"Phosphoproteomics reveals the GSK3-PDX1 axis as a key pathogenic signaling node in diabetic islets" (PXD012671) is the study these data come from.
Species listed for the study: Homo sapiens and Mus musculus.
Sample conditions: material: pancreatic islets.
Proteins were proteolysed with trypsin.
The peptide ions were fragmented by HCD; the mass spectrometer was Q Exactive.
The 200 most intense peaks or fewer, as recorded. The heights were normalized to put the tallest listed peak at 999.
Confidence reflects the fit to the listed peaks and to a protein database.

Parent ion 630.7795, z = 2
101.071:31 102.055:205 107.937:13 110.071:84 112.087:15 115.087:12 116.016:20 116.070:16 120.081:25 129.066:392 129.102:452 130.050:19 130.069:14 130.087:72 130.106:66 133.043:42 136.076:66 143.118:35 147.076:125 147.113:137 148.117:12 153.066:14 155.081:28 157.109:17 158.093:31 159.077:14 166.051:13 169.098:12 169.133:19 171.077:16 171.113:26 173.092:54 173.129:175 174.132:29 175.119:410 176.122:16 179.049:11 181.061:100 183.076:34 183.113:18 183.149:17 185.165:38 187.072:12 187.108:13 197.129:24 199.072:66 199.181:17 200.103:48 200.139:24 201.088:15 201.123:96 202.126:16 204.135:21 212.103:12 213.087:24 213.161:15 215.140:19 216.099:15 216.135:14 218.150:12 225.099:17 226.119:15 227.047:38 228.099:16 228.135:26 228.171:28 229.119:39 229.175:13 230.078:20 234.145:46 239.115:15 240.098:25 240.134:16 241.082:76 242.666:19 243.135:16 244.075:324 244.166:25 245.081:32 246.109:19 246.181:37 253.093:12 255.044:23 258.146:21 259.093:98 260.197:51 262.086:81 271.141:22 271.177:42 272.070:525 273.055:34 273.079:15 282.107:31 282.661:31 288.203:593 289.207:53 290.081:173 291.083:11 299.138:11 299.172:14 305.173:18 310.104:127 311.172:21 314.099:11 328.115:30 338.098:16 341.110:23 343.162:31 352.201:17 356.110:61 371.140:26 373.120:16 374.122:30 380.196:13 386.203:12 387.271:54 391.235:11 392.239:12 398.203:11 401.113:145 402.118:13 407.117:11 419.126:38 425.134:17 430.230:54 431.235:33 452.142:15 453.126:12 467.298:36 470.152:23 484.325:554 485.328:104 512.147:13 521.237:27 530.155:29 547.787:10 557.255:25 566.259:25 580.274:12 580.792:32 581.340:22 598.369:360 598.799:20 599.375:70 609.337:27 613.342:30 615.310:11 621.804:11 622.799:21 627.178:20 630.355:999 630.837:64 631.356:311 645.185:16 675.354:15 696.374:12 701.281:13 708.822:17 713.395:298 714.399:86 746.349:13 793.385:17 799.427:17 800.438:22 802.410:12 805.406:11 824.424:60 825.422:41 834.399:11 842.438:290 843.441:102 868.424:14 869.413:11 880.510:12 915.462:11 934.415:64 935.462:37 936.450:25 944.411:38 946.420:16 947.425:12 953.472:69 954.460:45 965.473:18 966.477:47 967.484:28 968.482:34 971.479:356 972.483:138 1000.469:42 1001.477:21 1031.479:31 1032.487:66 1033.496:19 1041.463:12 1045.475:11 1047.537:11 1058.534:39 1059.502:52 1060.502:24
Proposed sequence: EC[Carbamidomethyl]EEDNPVIR
ID confidence: very high
Mods: carbamidomethylation on C2
Calculated mass: 1259.5452 Da
Explained intensity: 46%
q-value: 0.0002
From protein: Kinesin-like protein KIF13B (KIF13B, Q9NQT8)
Order not shown by the fragments: none
Explained peaks: 102.055 a1, 112.087 imm R-17, 133.043 imm C(cam), 157.109 y1-18, 158.093 y1-17, 169.133 internal PV-28, 175.119 y1, 176.122 y1 iso1, 185.165 internal VI-28, 197.129 internal PV, 212.103 internal NP, 213.161 internal VI, 230.078 internal DN, 241.082 internal EE-18, 259.093 internal EE, 262.086 a2, 271.177 y2-17, 272.070 b2-18, 288.203 y2, 289.207 y2 iso1, 290.081 b2, 291.083 b2 iso1, 311.172 internal NPV, 356.110 internal EED-18, 374.122 internal EED, 387.271 y3, 401.113 b3-18, 402.118 b3-18 iso1, 419.126 b3, 467.298 y4-17, 484.325 y4, 485.328 y4 iso1, 530.155 b4-18, 557.255 y9-18^2+, 566.259 y9^2+, 581.340 y5-17, 598.369 y5, 599.375 y5 iso1, 645.185 b5-18, 696.374 y6-17, 713.395 y6, 714.399 y6 iso1, 824.424 y7-18, 825.422 y7-18 iso1, 842.438 y7, 843.441 y7 iso1, 953.472 y8-18, 954.460 y8-17, 971.479 y8, 972.483 y8 iso1